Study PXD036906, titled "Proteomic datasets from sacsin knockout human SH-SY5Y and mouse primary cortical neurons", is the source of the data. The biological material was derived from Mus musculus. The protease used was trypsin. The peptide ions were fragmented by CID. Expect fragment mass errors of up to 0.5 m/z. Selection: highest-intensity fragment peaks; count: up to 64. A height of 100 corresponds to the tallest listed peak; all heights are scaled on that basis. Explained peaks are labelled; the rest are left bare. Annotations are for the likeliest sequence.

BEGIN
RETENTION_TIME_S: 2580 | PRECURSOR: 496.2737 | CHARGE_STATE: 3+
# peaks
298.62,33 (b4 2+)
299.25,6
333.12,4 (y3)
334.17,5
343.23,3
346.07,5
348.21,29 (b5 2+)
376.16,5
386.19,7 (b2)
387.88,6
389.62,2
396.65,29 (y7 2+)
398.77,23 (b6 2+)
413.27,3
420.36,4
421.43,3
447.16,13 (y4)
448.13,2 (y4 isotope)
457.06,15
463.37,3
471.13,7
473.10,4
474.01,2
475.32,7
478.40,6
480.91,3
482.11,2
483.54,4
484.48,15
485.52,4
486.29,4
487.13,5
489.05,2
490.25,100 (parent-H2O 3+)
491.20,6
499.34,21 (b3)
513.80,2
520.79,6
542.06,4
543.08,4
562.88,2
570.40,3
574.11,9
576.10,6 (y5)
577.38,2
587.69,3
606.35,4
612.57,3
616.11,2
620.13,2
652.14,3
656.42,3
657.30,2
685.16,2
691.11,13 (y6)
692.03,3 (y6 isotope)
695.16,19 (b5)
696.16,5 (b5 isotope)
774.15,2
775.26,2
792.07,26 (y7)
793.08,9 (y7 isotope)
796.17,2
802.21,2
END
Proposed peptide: (tmt)-VGIPVTDENGTR (99%)
Chemical formula: C60[13C]4H108N17[15N]O22; Precursor error: +0.2 ppm; Explained intensity: 64%; Bond coverage: 8 of 11; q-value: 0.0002; Protein match: Sideroflexin-1 (Sfxn1, Q99JR1); Organism: Mus musculus; Order not fixed by the main ion series: V1-G2, G10-R12